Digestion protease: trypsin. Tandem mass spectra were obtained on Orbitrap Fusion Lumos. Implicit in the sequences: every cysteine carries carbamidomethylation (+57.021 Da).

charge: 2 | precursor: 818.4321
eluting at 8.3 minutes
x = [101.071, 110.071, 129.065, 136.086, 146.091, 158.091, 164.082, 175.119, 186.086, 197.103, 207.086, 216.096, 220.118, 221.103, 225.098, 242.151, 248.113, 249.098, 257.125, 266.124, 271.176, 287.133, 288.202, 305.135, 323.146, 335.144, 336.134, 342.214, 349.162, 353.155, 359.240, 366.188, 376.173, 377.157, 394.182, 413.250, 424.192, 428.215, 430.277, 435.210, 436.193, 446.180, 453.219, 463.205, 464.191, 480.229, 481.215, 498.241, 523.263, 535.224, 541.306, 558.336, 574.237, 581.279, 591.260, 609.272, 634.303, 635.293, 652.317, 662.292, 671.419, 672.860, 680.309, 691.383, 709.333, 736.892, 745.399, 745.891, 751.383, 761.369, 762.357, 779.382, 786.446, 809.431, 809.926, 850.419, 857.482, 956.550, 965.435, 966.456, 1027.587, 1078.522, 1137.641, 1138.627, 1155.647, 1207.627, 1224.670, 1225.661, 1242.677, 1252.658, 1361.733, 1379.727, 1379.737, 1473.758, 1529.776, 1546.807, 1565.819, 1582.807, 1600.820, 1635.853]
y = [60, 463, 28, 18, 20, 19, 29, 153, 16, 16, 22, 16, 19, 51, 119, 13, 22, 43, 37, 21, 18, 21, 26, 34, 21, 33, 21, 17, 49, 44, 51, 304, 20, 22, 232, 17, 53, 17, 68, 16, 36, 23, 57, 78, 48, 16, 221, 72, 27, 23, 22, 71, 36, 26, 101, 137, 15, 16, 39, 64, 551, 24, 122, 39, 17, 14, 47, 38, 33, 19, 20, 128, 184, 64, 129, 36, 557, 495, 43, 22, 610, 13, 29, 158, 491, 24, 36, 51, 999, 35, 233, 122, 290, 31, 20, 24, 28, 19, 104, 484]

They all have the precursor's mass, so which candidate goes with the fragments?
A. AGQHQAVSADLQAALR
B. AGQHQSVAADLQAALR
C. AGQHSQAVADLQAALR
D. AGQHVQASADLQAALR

C, AGQHSQAVADLQAALR. Counting the matched b and y ions gives 17 for A, 19 for B, 23 for C and 17 for D.

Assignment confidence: confident
Annotation: 101.07 is a2, 110.07 is immonium H, 129.07 is b2, 158.09 is y1-NH3, 175.12 is y1, 186.09 is internal-GQ, 197.10 is internal-HS-CO, 207.09 is internal-HS-H2O, 216.10 is internal-SQ, 225.10 is internal-HS, 242.15 is internal-LQ, 257.13 is b3, 266.12 is internal-QH, 271.18 is y2-NH3, 287.13 is internal-SQA, 288.20 is y2, 323.15 is internal-GQH, 335.14 is internal-QHS-H2O, 342.21 is y3-NH3, 353.16 is internal-QHS, 359.24 is y3, 366.19 is a4, 376.17 is b4-H2O, 377.16 is b4-NH3, 394.18 is b4, 413.25 is y4-NH3, 424.19 is internal-HSQA, 428.22 is internal-ADLQ, 430.28 is y4, 453.22 is a5, 463.21 is b5-H2O, 464.19 is b5-NH3, 481.22 is b5, 541.31 is y5-NH3, 558.34 is y5, 581.28 is a6, 591.26 is b6-H2O, 609.27 is b6, 652.32 is a7, 671.42 is y6, 680.31 is b7, 745.40 is y14-H2O^2, 745.89 is y14-NH3^2, 751.38 is a8, 761.37 is b8-H2O, 762.36 is b8-NH3, 779.38 is b8, 786.45 is y7, 809.43 is precursor-H2O^2, 850.42 is b9, 857.48 is y8, 956.55 is y9, 965.44 is b10, 1027.59 is y10, 1078.52 is b11, 1137.64 is y11-H2O, 1138.63 is y11-NH3, 1155.65 is y11, 1224.67 is y12-H2O, 1225.66 is y12-NH3, 1242.68 is y12, 1361.73 is y13-H2O, 1379.74 is y13, 1546.81 is y15-H2O, 1635.85 is precursor